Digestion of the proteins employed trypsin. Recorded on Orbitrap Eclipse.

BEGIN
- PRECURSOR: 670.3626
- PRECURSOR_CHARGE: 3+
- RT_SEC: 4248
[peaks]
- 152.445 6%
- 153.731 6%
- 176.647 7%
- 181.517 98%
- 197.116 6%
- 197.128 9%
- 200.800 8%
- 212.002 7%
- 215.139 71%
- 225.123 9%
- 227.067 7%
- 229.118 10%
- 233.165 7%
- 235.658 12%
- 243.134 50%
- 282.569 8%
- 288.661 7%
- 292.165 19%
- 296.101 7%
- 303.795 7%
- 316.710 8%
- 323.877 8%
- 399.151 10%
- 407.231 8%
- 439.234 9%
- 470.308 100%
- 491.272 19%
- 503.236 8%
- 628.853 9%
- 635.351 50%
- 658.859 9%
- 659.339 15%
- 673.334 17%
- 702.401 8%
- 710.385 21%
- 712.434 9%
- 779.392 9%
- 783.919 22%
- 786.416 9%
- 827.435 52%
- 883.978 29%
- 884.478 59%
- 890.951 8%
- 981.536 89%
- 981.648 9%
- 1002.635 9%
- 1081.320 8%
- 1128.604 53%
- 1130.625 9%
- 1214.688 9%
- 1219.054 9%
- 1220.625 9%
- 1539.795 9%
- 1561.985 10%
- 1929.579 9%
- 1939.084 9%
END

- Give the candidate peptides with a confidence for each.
  1) ELLSFYKFPGDEIPVVR - high, 99%

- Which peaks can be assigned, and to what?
  470.308 -> y4 | 981.536 -> y9 | 215.139 -> a2 | 884.478 -> y8 | 1128.604 -> y10 | 827.435 -> y14(2+) | 243.134 -> b2 | 883.978 -> y15(2+) | 783.919 -> y13(2+) | 710.385 -> y12(2+) | 491.272 -> y9(2+) | 292.165 -> YK internal | 235.658 -> y4(2+) | 399.151 -> PGDE internal | 712.434 -> y6 | 197.128 -> PV internal | 439.234 -> FYK internal | 628.853 -> y11(2+) | 225.123 -> b2-18

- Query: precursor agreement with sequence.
  We calculate m/z 670.3629, so the error is -0.5 ppm.

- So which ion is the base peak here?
  The ion y4 accounts for m/z 470.308: the last 4 residues (PVVR), charge 1+.

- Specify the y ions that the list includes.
  y4, y6, y8, y9, y10, y11, y12, y13, y14 and y15.

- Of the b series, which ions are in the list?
  b2.